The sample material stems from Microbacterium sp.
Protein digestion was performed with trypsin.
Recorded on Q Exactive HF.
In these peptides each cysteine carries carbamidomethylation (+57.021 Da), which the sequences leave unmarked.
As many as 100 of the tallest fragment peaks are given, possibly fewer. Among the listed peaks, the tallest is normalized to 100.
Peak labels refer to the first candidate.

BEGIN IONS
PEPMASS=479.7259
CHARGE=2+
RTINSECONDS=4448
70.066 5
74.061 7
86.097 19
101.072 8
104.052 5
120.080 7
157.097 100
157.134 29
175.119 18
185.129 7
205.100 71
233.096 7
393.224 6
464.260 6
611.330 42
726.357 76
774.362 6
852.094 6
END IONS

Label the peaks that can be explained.
74.061 = a1 | 104.052 = imm(M) | 120.080 = imm(F) | 175.119 = y1 | 205.100 = a2 | 233.096 = b2 | 393.224 = y3 | 464.260 = y4 | 611.330 = y5 | 726.357 = y6

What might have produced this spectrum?
TMDFAAFR 99%

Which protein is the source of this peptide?
Serine hydroxymethyltransferase (NMQ05_05625, A0ACD4B882, Microbacterium maritypicum), residues 183 to 190; the same sequence is also encoded elsewhere (other genes: 1).